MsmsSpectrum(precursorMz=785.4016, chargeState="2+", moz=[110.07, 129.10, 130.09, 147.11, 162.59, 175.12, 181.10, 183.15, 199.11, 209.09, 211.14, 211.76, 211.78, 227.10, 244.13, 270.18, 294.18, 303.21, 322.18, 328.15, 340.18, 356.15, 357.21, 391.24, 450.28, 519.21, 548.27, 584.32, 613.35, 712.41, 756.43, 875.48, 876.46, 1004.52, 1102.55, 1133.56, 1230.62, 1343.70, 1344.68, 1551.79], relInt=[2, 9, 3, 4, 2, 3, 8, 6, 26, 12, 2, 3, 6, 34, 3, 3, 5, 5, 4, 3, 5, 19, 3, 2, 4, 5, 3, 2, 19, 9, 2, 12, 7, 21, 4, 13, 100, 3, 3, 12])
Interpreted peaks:
  129.10 y1-H2O
  130.09 y1-NH3
  147.11 y1
  183.15 int(PL-CO)
  199.11 a2
  209.09 b2-H2O
  211.14 int(PL)
  227.10 b2
  303.21 y2
  322.18 b3-H2O
  340.18 b3
  356.15 int(PEE)
  450.28 y3
  519.21 int(PEEY)
  548.27 b5-H2O
  613.35 y4
  712.41 y5
  875.48 y6
  1004.52 y7
  1133.56 y8
  1230.62 y9
  1343.70 y10
First choice: EPLPEEYVYFRK
P(correct): 99%
PTMs: none | Elemental formula: C75H108N16O21 | Error: +0.7 ppm | Bond coverage: 10 of 11 | Protein match: Alanine dehydrogenase (ald, Q08352) | Residues: 75-86 | Organism: Bacillus subtilis | Order taken from the database: E1-P2

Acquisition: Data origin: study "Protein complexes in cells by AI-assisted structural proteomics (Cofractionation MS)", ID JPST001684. organism=Bacillus subtilis subsp. subtilis str. 168. Conditions of this sample: strain: 168. Digestion was done with trypsin. For these measurements the instrument was Q Exactive.